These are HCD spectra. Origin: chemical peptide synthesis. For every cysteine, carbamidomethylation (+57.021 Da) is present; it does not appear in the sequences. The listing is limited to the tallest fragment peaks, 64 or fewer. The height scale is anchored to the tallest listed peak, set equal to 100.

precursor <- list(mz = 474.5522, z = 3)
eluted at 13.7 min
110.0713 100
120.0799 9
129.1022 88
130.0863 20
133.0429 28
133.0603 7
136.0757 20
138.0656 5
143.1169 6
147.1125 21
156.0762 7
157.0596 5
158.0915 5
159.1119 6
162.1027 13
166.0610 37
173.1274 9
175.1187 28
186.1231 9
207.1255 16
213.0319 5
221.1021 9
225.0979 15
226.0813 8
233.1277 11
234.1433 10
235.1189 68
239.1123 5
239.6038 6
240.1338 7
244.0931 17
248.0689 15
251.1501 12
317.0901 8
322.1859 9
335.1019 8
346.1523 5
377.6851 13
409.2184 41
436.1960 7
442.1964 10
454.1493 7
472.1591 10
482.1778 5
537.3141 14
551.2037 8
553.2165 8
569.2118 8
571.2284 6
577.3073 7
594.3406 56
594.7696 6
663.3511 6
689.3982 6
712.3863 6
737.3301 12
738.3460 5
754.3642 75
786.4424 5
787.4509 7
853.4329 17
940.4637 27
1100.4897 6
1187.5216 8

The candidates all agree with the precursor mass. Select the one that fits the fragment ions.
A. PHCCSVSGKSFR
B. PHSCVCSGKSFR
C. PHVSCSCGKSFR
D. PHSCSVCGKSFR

Option D. The counts of b and y ions that match are 7 for A, 10 for B, 9 for C and 14 for D.

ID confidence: 0.99
Peak assignments: 110.0713 = imm. H | 754.3642 = y6 | 235.1189 = b2 | 594.3406 = y5 | 409.2184 = y3 | 175.1187 = y1 | 133.0429 = imm. C(cam) | 940.4637 = y8 | 853.4329 = y7 | 207.1255 = a2 | 225.0979 = internal HS | 248.0689 = internal SC | 537.3141 = y4 | 377.6851 = y6^2 | 737.3301 = y6-NH3 | 472.1591 = internal HSCS | 442.1964 = y11^3 | 322.1859 = y2 | 120.0799 = imm. F | 186.1231 = internal GK | 1187.5216 = y10 | 551.2037 = b5-H2O | 569.2118 = b5 | 317.0901 = internal SCS-H2O | 335.1019 = internal SCS | 577.3073 = y5-NH3 | 1100.4897 = y9 | 346.1523 = internal CGK | 482.1778 = b4 | 158.0915 = y1-NH3